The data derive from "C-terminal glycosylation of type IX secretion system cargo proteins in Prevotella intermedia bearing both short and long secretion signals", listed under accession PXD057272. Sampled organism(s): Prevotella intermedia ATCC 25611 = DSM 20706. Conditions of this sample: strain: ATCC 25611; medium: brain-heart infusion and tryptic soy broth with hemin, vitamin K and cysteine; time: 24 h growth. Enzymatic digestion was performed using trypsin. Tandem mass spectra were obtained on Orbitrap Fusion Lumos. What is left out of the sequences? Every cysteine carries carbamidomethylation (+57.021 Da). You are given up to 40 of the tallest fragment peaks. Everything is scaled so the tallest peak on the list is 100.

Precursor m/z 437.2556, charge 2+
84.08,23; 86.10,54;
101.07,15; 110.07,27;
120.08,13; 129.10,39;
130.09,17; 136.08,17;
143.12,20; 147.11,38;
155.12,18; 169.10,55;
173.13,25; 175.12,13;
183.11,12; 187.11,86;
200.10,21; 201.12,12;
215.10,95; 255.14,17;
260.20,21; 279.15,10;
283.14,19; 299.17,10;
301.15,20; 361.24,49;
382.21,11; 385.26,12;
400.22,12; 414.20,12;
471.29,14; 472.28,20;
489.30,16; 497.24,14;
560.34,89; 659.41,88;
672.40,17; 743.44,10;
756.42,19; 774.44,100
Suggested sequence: VDVAQTLK (prob. 99%)
Mods: none; Formula: C38H68N10O13; Calculated mass: 872.4967 Da; Mass error: -0.1 ppm; Intensity explained: 73%; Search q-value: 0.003; Cleavage: one end was not made by the enzyme
Matched peaks:
84.08,23 (Imm-K-17); 86.10,54 (Imm-L/I);
101.07,15 (Imm-Q); 110.07,27 (?);
120.08,13 (?); 129.10,39 (y1-18);
130.09,17 (y1-17); 136.08,17 (?);
143.12,20 (?); 147.11,38 (y1);
155.12,18 (?); 169.10,55 (?);
173.13,25 (?); 175.12,13 (?);
183.11,12 (?); 187.11,86 (a2);
200.10,21 (AQ internal); 201.12,12 (?);
215.10,95 (b2); 255.14,17 (?);
260.20,21 (y2); 279.15,10 (?);
283.14,19 (AQT-18 internal); 299.17,10 (VAQ internal);
301.15,20 (AQT internal); 361.24,49 (y3);
382.21,11 (?); 385.26,12 (?);
400.22,12 (VAQT internal); 414.20,12 (DVAQ internal);
471.29,14 (y4-18); 472.28,20 (?);
489.30,16 (y4); 497.24,14 (?);
560.34,89 (y5); 659.41,88 (y6);
672.40,17 (?); 743.44,10 (?);
756.42,19 (y7-18); 774.44,100 (y7)